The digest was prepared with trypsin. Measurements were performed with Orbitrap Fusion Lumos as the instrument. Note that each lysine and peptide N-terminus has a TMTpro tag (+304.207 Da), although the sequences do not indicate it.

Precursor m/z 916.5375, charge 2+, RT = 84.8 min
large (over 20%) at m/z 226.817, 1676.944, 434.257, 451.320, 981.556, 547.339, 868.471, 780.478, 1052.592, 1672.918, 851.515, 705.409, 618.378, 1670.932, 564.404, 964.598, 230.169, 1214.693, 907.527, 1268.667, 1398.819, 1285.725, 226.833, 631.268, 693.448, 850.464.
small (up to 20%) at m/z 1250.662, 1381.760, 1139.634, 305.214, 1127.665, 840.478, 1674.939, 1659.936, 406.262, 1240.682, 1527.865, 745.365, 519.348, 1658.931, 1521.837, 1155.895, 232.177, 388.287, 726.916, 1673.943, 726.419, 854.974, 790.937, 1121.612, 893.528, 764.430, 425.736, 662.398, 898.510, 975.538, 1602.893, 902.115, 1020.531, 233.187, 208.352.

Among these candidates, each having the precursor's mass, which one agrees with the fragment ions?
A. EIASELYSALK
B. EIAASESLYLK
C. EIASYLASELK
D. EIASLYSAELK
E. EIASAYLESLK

It's C: EIASYLASELK.

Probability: 0.99
Peak annotations: 305.21: whole tag; 406.26: a1; 434.26: b1; 451.32: y1; 519.35: a2; 547.34: b2; 564.40: y2; 618.38: b3; 693.45: y3; 705.41: b4; 780.48: y4; 840.48: a5; 850.46: b5-H2O; 851.52: y5; 868.47: b5; 907.53: prec-H2O^2; 964.60: y6; 981.56: b6; 1052.59: b7; 1121.61: b8-H2O; 1127.67: y7; 1139.63: b8; 1214.69: y8; 1250.66: b9-H2O; 1268.67: b9; 1285.73: y9; 1381.76: b10; 1398.82: y10